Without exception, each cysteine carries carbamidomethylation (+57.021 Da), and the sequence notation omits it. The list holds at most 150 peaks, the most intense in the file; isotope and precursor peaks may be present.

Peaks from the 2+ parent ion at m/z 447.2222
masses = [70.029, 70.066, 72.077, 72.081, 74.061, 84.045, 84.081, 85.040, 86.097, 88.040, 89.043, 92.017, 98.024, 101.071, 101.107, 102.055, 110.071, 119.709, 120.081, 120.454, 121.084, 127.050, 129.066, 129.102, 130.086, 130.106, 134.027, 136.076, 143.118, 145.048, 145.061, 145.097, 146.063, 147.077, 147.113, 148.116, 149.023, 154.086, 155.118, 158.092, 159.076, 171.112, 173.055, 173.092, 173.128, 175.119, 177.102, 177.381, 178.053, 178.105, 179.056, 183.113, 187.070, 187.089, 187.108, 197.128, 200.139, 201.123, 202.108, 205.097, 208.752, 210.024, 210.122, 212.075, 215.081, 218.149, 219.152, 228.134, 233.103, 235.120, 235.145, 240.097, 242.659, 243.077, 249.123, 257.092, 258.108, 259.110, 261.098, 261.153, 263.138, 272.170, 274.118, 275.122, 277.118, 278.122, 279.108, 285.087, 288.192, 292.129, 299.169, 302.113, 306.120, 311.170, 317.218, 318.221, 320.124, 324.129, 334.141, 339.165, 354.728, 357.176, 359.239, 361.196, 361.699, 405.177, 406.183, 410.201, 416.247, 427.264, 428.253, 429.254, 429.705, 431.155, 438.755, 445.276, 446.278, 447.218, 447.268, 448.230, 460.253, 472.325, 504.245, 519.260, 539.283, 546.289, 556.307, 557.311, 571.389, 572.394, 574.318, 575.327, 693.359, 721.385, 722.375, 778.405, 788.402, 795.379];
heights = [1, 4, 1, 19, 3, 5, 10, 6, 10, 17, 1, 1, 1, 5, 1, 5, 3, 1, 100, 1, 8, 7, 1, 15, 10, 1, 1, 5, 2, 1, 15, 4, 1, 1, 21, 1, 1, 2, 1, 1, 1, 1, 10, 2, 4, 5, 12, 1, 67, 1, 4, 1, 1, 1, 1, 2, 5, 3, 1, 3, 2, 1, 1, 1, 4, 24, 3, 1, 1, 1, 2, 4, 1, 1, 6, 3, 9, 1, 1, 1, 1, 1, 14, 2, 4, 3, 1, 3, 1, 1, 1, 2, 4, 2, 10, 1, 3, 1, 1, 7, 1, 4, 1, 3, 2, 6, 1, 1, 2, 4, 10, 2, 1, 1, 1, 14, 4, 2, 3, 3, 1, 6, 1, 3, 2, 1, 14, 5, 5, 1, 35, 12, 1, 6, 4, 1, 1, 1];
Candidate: DGFEQVAK
Probability correct: 99%
Also possible: -
Modifications: none
Cleavages seen: 7 of 7
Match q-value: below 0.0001
From protein: Glycosyl transferase (RAM_01175, A0A9R0U5N7)
Residues: 227-234
Taxon: Amycolatopsis mediterranei
Measured neutral mass: 892.430 Da
What each peak is: immonium F 120.081; y5 574.318; y2 218.149; y1 147.113; immonium V 72.081; a1 88.040; a2 145.061; y1-H2O 129.102; y4 445.276; y5-H2O 556.307; internal-GF-CO 177.102; b2 173.055; y3 317.218; immonium K-NH3 84.081; y4-NH3 428.253; y1-NH3 130.086; internal-EQ 258.108; immonium F isotope 121.084; internal-EQV-H2O 339.165; y6 721.385; internal-FE-CO 249.123; internal-FEQ 405.177; y2-H2O 200.139; immonium Q 101.071; immonium E 102.055; immonium E-H2O 84.045; y5-H2O isotope 557.311; internal-EQ-H2O 240.097; internal-FE 277.118; internal-EQV 357.176; y4-H2O 427.264; y4 isotope 446.278; b3 320.124; internal-GF 205.097; y2-NH3 201.123; y2 isotope 219.152; y6 2+ 361.196; b3-H2O 302.113; y4-NH3 isotope 429.254; y6 2+ isotope 361.699; precursor 2+ 447.218; internal-VA-CO 143.118; internal-QV 228.134; internal-QVA 299.169; internal-FEQV 504.245; y1 isotope 148.116; internal-FE-H2O 259.110; internal-FEQ isotope 406.183; y3 isotope 318.221; y7 778.405; internal-GF-CO isotope 178.105; b4-H2O 431.155; a3 292.129; immonium K 101.107; internal-VA 171.112; a2 isotope 146.063; internal-GFE 334.141; y1-H2O isotope 130.106; a1 isotope 89.043

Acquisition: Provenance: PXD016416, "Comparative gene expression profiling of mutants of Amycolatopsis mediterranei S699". Organism(s): Amycolatopsis mediterranei S699. Recorded for this sample: material: cells. The digestion used trypsin. MS/MS acquired on Q Exactive.